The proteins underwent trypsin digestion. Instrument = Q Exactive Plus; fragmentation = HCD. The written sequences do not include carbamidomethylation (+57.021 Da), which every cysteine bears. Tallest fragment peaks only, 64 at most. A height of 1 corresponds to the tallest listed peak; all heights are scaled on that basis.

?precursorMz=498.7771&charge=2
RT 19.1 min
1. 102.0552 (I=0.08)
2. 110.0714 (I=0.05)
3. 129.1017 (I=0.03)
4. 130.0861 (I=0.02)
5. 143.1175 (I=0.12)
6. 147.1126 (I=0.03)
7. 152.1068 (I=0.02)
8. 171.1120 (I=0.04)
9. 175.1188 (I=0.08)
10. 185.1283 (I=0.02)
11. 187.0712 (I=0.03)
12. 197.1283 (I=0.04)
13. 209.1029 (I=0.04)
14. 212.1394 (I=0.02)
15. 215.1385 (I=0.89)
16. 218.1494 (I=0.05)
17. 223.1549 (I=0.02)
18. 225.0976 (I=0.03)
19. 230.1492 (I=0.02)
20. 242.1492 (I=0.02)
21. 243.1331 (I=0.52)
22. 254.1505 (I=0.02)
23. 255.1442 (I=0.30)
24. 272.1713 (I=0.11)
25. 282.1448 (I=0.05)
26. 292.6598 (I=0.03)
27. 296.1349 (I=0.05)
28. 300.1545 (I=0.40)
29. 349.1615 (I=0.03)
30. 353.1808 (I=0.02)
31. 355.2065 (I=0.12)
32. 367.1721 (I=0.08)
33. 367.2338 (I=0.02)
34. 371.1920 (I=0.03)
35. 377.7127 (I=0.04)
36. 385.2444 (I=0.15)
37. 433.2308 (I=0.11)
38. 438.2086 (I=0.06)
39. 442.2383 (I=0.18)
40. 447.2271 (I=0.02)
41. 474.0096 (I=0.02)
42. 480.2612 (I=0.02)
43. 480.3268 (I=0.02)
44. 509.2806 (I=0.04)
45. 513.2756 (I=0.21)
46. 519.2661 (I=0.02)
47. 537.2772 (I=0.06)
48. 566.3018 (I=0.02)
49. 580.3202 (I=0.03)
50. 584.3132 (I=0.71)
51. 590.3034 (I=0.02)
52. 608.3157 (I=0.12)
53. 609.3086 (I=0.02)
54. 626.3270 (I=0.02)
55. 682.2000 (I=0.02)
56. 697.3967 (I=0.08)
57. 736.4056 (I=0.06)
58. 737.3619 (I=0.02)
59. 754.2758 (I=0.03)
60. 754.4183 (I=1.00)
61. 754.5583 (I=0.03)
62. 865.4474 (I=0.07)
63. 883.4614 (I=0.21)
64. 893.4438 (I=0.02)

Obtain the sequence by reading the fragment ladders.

Since the precursor at m/z 498.7771 has charge 2+, its neutral mass is 995.540 Da.

y ions: C-terminus first, starting mass water plus a proton (19.018):
y1 147.1126: +128.0948 = K
y2 218.1494: +71.0368 = A
y3 355.2065: +137.0571 = H
y4 442.2383: +87.0318 = S
y5 513.2756: +71.0373 = A
y6 584.3132: +71.0376 = A
y7 697.3967: +113.0835 = L/I
y8 754.4183: +57.0216 = G
y9 883.4614: +129.0431 = E
Step from the final y ion to the whole peptide (MH+): 113.09 = L/I

b series from the N-terminal end, starting value H+ (1.007):
b2 243.1331: +242.1258 = a gap consistent with E + L/I, or K + N
b3 300.1545: +57.0214 = G

The matched peptide is LEGIAASHAK, calculated mass 995.540 Da. The mass differences alone cannot distinguish L from I.

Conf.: very high
Fragment annotation:
ion	m/z
y1	147.1126
y2	218.1494
y3	355.2065
y4	442.2383
y5	513.2756
y6	584.3132
y6^2	292.6598
y7	697.3967
y8	754.4183
y8^2	377.7127
y9	883.4614
b2	243.1331
b3	300.1545
y1-H2O	129.1017
y1-NH3	130.0861
y6-H2O	566.3018
y8-H2O	736.4056
y9-H2O	865.4474
y9-H2O^2	433.2308
b3-H2O	282.1448
a2	215.1385
int. GI-CO	143.1175
int. GI	171.1120
int. IA	185.1283
int. EG	187.0712
int. HA	209.1029
int. SH	225.0976
int. GIA	242.1492
int. ASH	296.1349
int. AASH	367.1721
int. EGIA	371.1920
immonium E	102.0552
immonium H	110.0714